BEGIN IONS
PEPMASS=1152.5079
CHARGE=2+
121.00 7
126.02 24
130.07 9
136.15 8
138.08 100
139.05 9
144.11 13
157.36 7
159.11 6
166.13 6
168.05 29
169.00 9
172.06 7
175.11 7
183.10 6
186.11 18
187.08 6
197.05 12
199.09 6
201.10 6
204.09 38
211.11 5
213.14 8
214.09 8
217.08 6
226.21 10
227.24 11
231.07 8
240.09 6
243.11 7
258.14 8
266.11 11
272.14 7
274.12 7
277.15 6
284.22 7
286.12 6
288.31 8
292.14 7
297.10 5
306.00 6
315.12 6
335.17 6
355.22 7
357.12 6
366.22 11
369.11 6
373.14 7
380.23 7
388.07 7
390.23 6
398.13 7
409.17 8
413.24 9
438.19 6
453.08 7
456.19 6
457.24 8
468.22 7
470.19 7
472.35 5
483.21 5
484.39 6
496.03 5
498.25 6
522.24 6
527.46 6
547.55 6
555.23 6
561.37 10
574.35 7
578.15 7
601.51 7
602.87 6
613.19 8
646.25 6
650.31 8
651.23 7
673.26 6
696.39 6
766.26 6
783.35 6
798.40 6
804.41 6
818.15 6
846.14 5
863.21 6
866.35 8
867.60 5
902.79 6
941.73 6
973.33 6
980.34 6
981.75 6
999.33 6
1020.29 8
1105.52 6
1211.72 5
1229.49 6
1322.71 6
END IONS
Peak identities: none made
Hits: unknown
Precursor neutral mass: 2303.001 Da

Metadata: The sample comes from Mus musculus. MS used: Orbitrap Fusion Lumos. Fragment masses are of low resolution, good to about 0.5 m/z.